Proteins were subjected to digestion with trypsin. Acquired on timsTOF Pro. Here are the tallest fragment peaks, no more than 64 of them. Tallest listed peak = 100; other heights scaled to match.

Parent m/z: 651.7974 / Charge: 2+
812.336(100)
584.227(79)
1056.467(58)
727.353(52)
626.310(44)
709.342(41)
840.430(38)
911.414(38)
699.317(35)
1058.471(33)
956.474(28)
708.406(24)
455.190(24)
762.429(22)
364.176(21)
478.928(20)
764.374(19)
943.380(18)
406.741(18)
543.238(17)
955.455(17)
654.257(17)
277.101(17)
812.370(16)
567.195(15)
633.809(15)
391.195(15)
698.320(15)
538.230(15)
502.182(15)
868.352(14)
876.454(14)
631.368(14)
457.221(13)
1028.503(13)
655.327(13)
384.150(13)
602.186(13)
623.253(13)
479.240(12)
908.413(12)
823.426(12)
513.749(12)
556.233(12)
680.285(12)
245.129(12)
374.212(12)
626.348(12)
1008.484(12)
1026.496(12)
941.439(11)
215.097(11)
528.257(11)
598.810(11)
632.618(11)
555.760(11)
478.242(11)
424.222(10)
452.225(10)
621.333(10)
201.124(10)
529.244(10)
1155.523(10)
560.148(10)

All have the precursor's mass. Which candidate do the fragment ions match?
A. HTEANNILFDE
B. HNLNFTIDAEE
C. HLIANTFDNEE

Answer: B, HNLNFTIDAEE. Number of matched b and y ions: 1 for A, 11 for B and 4 for C.

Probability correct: 99%
Peak identities: 277.101 -> y(2), 364.176 -> b(6)(2+), 478.242 -> b(8)(2+), 479.240 -> b(4), 513.749 -> b(9)(2+), 626.310 -> b(5), 709.342 -> b(6)-H2O, 727.353 -> b(6), 823.426 -> b(7)-NH3, 840.430 -> b(7), 955.455 -> b(8), 1008.484 -> b(9)-H2O, 1026.496 -> b(9), 1155.523 -> b(10)